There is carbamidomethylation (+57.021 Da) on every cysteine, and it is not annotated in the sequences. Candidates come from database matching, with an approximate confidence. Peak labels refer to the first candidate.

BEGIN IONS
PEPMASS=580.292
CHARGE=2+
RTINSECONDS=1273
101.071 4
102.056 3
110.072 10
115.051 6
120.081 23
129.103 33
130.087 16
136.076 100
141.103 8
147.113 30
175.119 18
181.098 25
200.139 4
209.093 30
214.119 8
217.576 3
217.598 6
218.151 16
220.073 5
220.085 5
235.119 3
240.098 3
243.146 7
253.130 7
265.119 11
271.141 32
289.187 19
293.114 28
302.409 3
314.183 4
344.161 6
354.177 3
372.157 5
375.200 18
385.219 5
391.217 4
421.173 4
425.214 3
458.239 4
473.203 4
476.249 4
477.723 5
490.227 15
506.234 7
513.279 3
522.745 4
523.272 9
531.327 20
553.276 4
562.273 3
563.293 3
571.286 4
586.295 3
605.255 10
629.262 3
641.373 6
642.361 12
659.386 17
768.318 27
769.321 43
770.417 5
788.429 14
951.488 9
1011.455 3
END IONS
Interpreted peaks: y_1 +K (147.113) | y_2 +A (218.151) | y_3 +A (289.187) | y_4 +K(gg) (531.327) | y_5 +Q (659.386) | y_6 +E (788.429) | y_7 +Y (951.488) | y_7++ (476.249) | b_2 +(pyro)-QP (209.093) | b_3 +Y (372.157) | b_5 +EQ (629.262) | y_1-H2O (129.103) | y_1-NH3 (130.087) | y_2-H2O (200.139) | y_5-NH3 (642.361) | y_6-H2O (770.417) | a_2 (181.098) | a_3 (344.161) | p-H2O++ (571.286) | internal YE-CO (265.119) | internal YE (293.114) | internal K(gg)A (314.183) | internal K(gg)AA (385.219) | internal YEQ (421.173) | internal QK(gg)AA (513.279) | imm Q (101.071) | imm E (102.056) | imm Y (136.076)
Interpretation: (pyro)-QPYEQK(gg)AAK [secure, 99%]
Molecular formula: C51H78N14O17
Theoretical neutral mass: 1158.5669 Da
Intensity explained: 57%
Backbone bonds with an ion: 7 of 8
Organism: Homo sapiens
Measured neutral mass: 1158.569 Da
Order not shown by the fragments: Q1-P2

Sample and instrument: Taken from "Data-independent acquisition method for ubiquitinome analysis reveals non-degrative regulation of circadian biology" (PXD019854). The sample derives from Homo sapiens. Enzyme used for proteolysis: trypsin. How were the spectra acquired? On Q Exactive, using HCD.